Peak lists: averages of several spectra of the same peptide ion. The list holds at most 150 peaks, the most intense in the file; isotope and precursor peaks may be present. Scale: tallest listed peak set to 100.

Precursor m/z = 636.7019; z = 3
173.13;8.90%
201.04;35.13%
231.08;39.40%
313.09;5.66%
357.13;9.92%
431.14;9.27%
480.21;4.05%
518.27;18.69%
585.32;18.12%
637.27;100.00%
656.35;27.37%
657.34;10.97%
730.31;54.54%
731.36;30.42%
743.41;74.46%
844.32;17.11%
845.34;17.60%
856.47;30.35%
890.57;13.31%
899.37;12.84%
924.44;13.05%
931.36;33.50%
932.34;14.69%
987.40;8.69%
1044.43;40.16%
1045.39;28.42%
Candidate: KHIITESDKLSAIPSRL
Estimated probability: 90%
Modifications: none
Calculated mass: 1907.0840 Da
Cleavages seen: 6 of 16
From protein: Glycolate oxidase 1 (GO1, A0A3L6E0R4)
Species: Zea mays
Order taken from the database: H2-D8, I13-L17
Ions assigned: 357.13 y3-H2O | 518.27 b9-NH3++ or b9-H2O++ | 585.32 y5 | 656.35 y6 | 657.34 y6 iso1 | 743.41 y7 | 856.47 y8 | 890.57 y16++ | 924.44 b8

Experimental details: Sample: Zea mays. These are HCD spectra. The fragment scans are low resolution (about ±0.5 m/z).